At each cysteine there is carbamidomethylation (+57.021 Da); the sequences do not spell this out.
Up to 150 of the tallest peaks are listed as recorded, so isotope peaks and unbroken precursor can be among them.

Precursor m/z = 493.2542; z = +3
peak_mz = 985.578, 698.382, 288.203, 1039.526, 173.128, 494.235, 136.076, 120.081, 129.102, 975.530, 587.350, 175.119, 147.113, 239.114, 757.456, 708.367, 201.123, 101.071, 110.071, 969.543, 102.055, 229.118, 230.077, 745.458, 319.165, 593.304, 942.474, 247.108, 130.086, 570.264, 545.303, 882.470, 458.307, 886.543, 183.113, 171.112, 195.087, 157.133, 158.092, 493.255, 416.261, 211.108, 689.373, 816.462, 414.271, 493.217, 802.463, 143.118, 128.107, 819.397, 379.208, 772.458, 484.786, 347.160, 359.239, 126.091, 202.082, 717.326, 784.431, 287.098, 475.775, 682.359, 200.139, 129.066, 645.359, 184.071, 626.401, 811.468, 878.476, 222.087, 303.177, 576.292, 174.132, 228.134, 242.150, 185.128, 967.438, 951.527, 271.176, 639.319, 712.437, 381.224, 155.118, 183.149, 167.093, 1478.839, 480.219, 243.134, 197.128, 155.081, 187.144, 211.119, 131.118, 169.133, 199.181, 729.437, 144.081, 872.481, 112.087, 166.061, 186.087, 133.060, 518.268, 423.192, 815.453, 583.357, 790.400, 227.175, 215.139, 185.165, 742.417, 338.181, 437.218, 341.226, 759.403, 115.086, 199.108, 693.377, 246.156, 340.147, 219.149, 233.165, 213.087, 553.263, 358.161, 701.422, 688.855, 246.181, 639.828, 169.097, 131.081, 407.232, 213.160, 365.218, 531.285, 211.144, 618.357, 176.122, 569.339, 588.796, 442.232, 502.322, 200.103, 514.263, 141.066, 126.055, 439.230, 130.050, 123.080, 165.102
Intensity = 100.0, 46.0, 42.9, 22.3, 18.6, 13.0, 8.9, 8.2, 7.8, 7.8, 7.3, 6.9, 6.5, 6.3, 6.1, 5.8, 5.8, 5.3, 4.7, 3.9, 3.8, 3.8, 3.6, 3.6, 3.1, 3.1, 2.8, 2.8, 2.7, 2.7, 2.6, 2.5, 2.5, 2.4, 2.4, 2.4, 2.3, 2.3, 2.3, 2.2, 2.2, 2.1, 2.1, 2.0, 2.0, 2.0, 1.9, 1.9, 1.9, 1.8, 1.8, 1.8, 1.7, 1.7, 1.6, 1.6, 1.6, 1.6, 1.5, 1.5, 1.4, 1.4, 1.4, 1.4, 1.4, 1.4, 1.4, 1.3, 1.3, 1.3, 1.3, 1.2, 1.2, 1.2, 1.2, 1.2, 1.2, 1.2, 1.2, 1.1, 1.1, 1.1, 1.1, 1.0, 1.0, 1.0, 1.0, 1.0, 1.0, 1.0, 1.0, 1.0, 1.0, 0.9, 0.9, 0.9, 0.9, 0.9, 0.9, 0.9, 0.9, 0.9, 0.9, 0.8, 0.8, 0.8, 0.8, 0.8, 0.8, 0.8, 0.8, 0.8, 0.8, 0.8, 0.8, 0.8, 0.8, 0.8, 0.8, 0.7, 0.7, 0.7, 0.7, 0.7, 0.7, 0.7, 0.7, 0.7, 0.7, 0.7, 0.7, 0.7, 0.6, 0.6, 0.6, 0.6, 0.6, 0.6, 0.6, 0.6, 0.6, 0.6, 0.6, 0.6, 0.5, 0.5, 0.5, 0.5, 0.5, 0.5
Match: TVTHPPYFQM[Oxidation]IK [90%]
Formula: C69H104N16O18S; Matched intensity: 23%; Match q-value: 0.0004; Order taken from the database: P6-Y7, F8-Q9, M10-I11
Fragment assignments:
101.071,immonium Q
110.071,immonium H
120.081,immonium F
129.102,y1-H2O
130.086,y1-NH3
136.076,immonium Y
147.113,y1
173.128,a2
174.132,a2 isotope
183.113,b2-H2O
201.123,b2
407.232,y3
439.230,b4
493.255,prec³⁺
518.268,b5-H2O
588.796,y9²⁺
618.357,y5-CH4SO
639.319,y10²⁺
682.359,y5
688.855,y11²⁺
878.476,y7-CH4SO
942.474,y7
975.530,y8-CH4SO
1039.526,y8

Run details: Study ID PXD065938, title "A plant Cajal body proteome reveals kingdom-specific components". Species: Nicotiana benthamiana. Proteolysis was carried out with trypsin. Multiply charged fragments may be listed at their singly charged m/z, since the data were charge-deconvoluted.